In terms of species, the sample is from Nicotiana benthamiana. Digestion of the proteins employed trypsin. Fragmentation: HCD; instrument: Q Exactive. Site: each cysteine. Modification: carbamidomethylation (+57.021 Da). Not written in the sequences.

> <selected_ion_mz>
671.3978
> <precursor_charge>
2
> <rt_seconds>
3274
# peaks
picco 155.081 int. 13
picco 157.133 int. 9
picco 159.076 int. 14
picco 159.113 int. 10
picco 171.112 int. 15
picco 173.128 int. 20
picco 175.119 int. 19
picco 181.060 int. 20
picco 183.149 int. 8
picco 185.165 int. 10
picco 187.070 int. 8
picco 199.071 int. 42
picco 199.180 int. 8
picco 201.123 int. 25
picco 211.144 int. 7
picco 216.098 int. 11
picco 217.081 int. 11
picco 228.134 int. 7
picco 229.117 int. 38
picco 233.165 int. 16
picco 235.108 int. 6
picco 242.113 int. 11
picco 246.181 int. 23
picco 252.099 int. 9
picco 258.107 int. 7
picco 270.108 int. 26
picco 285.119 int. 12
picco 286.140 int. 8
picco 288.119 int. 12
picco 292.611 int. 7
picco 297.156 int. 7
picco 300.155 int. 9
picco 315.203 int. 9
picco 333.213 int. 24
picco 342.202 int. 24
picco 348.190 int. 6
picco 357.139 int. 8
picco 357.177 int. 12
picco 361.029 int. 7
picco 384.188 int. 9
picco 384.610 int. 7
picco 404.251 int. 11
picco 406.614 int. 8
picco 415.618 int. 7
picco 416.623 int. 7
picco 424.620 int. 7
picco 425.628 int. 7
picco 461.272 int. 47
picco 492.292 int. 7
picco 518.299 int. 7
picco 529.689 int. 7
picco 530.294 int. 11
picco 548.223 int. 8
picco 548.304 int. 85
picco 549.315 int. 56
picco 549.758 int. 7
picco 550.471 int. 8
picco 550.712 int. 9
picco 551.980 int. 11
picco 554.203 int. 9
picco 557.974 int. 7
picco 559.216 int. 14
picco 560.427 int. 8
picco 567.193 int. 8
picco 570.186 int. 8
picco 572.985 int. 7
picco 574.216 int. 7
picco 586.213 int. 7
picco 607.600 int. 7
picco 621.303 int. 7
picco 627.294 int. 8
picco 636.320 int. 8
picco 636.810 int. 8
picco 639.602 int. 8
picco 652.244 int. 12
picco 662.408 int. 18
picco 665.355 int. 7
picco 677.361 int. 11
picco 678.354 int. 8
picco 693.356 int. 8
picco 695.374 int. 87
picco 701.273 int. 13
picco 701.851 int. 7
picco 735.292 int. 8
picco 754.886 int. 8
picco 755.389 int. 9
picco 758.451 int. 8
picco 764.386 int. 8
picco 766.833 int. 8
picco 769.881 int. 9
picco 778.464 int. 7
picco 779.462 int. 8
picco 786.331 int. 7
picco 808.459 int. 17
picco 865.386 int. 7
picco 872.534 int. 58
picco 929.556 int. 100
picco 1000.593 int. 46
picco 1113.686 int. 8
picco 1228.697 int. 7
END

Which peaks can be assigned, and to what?
175.12  y1+
492.29  y4+
549.32  y5+
872.53  y8+
929.56  y9+
1000.59  y10+
1113.69  y11+
1228.70  y12+
229.12  b2+
342.20  b3+
758.45  y7-NH3+
201.12  a2+
228.13  internal LGG
300.16  internal DLA
357.18  internal DLAG

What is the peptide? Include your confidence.
LDLAGPLLGGLFR (confidence 99%)